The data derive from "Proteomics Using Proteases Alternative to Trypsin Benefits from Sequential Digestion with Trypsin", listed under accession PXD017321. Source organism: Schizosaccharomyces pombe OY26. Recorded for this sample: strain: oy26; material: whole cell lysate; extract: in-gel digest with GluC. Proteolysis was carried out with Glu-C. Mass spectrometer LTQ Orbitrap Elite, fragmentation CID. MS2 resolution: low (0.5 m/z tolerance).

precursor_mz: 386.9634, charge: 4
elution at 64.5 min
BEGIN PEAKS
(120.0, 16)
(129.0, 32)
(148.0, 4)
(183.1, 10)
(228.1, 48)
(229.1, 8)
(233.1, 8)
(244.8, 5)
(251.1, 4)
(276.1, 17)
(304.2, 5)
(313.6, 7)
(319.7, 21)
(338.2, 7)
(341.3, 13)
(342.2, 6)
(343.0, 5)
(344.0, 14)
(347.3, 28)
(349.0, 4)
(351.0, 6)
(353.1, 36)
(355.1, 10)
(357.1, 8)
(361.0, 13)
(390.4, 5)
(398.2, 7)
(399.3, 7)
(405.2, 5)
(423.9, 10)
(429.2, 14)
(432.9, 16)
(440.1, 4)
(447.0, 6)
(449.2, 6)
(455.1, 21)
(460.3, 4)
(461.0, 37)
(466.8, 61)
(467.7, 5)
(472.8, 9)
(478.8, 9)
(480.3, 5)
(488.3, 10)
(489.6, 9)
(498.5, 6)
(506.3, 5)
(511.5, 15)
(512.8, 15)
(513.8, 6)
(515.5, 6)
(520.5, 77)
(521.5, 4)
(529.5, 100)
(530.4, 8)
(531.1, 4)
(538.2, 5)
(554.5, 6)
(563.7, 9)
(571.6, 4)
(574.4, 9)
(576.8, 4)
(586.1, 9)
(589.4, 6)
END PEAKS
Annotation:
120.0 imm F
148.0 y1
233.1 a2
276.1 y2
319.7 b8+++
353.1 y6++
398.2 b3
429.2 y11+++
466.8 y12+++ or b12+++
478.8 b8++
488.3 y4
520.5 b9-H2O++
529.5 b9++
574.4 y10++
586.1 b10++
589.4 y5
Candidate: FLHSDKIDTIVKE
Assignment confidence: 0.99
Chemical formula: C70H113N17O22; Theoretical neutral mass: 1543.8246 Da; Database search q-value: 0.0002; Source protein: Probable proteasome subunit alpha type-4 (pre6, Q10329); Species: Schizosaccharomyces pombe; Residues the ladder does not order: F1-L2, S4-I7